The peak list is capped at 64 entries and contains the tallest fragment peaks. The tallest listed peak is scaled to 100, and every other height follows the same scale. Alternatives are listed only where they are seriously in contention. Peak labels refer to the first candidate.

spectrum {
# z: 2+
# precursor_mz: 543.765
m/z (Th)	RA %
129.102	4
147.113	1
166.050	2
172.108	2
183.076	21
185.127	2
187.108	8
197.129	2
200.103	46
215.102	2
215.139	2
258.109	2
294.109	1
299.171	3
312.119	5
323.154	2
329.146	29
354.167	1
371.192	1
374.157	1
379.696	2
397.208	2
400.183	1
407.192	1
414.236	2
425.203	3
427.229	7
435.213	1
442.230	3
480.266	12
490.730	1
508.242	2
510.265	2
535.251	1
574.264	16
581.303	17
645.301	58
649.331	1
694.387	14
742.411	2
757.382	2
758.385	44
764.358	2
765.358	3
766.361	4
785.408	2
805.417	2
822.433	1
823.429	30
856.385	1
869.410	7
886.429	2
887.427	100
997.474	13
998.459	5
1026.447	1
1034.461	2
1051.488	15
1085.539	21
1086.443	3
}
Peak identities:
185.13  y1
299.17  y2
427.23  y3
574.26  y4
645.30  y5
323.15  y5++
758.39  y6
379.70  y6++
887.43  y7
508.24  y8++
200.10  b2
329.15  b3
442.23  b4
510.27  y4-CH4SO
581.30  y5-CH4SO
694.39  y6-CH4SO
823.43  y7-CH4SO
869.41  y7-H2O
435.21  y7-H2O++
997.47  y8-H2O
998.46  y8-NH3
183.08  b2-NH3
312.12  b3-NH3
425.20  b4-NH3
172.11  a2
414.24  a4
535.25  parent-NH3++
258.11  int. QE
371.19  int. QEI
Hits:
1. AQEIAM(+15.99)QNR(+10.01) (99%)
Mods: oxidation on M6 and a heavy SILAC label on R9
Chemical formula: C36[13C]6H73N11[15N]4O16S
Explained intensity: 81%
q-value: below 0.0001
Organism: Homo sapiens

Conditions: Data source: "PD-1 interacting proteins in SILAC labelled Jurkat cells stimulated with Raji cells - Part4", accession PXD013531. Species sampled: Homo sapiens. Sample details: strain: Jurkat T cells with heavy-labelled Raji B cells; material: PD-1-OST affinity-purified complexes from cell lysate; extract: Strep-Tactin affinity purification. Proteolytic enzyme: trypsin. Data acquired on Orbitrap Fusion Lumos. Multiply charged fragments may be listed at their singly charged m/z, since the data were charge-deconvoluted.